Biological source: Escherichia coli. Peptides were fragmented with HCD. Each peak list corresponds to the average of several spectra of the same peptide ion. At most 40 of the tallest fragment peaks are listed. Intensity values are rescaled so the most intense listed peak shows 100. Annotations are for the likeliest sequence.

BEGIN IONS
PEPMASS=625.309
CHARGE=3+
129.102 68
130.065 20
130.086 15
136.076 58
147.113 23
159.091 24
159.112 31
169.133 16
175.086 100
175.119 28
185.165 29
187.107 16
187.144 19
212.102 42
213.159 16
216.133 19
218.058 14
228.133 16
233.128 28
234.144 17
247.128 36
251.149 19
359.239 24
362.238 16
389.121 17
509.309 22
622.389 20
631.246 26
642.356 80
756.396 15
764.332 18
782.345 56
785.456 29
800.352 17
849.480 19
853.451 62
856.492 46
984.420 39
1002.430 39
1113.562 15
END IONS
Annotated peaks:
ion	m/z
y1 +K	147.113
y3 +SK	362.238
y4 +F	509.309
y5 +L	622.389
y6 +Y	785.456
y7 +A	856.492
b2 +C(+57.02)G	218.058
b4 +GN	389.121
y1-H2O	129.102
y1-NH3	130.086
Imm-Y	136.076
Possible peptides: {"C(+57.02)GGNLGTDGSVAYLFSKK": "probable"}
Mods: carbamidomethylation on C1; Elemental formula: C81H128N22O27S; Share of listed intensity explained: 27%